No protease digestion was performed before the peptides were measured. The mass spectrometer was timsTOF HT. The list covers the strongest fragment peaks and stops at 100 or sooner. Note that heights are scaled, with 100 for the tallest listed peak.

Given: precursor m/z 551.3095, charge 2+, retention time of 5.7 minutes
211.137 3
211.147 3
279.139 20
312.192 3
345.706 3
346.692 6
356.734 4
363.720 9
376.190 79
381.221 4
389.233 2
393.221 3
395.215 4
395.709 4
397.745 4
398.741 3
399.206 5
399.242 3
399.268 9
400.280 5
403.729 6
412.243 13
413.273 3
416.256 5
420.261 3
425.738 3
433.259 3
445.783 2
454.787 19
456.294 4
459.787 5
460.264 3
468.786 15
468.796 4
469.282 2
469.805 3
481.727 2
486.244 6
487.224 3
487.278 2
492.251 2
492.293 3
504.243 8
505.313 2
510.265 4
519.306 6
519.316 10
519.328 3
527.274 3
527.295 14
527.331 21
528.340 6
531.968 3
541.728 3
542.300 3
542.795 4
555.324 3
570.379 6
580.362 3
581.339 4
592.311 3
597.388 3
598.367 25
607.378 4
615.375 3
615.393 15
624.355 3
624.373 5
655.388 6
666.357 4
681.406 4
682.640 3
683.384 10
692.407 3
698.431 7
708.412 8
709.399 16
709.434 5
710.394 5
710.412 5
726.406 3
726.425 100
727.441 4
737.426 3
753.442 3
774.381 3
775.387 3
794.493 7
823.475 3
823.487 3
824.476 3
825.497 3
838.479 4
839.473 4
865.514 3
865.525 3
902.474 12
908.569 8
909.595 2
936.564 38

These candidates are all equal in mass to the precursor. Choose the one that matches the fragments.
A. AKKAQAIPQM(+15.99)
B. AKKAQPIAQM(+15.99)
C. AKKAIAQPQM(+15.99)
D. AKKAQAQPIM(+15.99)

The answer is D.

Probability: 99%
Fragment assignments: 279.139 y2 | 376.190 y3 | 504.243 y4 | 774.381 y7 | 902.474 y8 | 399.268 b4 | 527.331 b5 | 598.367 b6 | 726.425 b7 | 363.720 b7²⁺ | 823.475 b8 | 412.243 b8²⁺ | 936.564 b9 | 468.786 b9²⁺ | 312.192 y3-CH4SO | 487.224 y4-NH3 | 838.479 y8-CH4SO | 580.362 b6-H2O | 581.339 b6-NH3 | 708.412 b7-H2O | 709.399 b7-NH3 | 403.729 b8-NH3²⁺ | 698.431 a7 | 908.569 a9 | 519.306 p-CH4SO²⁺ | 542.300 p-H2O²⁺ | 542.795 p-NH3²⁺ | 456.294 internal KKAQ